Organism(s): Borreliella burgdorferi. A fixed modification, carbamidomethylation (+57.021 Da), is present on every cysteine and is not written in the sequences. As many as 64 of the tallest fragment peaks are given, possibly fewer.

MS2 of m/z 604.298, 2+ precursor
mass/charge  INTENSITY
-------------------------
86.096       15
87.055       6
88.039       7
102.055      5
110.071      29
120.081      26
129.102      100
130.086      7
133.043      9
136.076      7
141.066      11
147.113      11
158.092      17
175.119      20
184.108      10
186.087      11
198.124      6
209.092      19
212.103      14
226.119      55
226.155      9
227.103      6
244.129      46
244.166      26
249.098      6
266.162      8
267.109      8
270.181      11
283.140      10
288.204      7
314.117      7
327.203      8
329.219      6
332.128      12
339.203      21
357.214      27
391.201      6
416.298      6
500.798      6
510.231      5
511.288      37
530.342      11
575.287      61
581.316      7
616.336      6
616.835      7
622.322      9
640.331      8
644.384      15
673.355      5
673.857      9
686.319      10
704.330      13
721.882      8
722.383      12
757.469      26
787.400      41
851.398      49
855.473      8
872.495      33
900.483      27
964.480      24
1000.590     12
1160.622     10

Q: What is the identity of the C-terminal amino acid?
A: Lysine, written K.

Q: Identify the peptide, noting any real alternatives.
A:
#1 DKIFEPSM[Oxidation]PK | probable, 90%

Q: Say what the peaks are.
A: Imm-L/I 86.10; a1 88.04; Imm-E 102.06; Imm-F 120.08; y1-H2O 129.10; y1-NH3 130.09; y1 147.11; b2-H2O 226.12; y2-H2O 226.16; b2-NH3 227.10; b2 244.13; y2 244.17; internal PSM[Oxidation]-H2O 314.12; y3-CH4SO 327.20; a3 329.22; internal PSM[Oxidation] 332.13; b3-H2O 339.20; b3 357.21; y3 391.20; y5-CH4SO 511.29; y5 575.29; y6-CH4SO 640.33; y6-H2O 686.32; y6 704.33; y7-CH4SO 787.40; y7 851.40; y8-CH4SO 900.48